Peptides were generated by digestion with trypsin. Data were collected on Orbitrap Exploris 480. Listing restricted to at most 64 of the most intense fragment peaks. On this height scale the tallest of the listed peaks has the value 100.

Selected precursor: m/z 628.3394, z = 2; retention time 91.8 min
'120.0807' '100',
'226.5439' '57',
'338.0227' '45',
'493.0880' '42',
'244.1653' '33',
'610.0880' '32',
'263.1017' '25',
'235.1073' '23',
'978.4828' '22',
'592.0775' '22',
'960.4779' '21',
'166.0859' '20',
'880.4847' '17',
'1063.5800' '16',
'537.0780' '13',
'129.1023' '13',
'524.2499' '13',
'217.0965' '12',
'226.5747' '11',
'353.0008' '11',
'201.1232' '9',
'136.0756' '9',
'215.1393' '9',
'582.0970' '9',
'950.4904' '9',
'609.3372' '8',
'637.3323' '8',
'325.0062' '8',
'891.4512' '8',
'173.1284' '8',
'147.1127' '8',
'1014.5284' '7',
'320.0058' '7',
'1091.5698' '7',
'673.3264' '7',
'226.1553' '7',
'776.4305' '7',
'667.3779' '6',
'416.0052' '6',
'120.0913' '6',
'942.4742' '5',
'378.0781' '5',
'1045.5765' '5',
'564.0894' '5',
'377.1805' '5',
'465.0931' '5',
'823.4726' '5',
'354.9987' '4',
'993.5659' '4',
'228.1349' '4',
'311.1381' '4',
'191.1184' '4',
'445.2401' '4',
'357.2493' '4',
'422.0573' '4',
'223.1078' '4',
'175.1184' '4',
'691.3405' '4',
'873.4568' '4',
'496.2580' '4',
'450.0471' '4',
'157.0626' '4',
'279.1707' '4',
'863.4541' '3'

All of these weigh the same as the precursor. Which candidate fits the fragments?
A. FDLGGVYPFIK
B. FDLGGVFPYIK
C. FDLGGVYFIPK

Answer: C, FDLGGVYFIPK. Tally of matched b and y ions: 6 for A, 6 for B and 8 for C.

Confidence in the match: secure
Peaks accounted for: 120.0807 (immonium F); 129.1023 (y1-H2O); 136.0756 (immonium Y); 147.1127 (y1); 226.1553 (y2-H2O); 228.1349 (int LGG); 235.1073 (a2); 244.1653 (y2); 263.1017 (b2); 357.2493 (y3); 377.1805 (int GGVY); 667.3779 (y5); 823.4726 (y7); 863.4541 (y8-NH3); 880.4847 (y8); 993.5659 (y9); 1091.5698 (b10-H2O)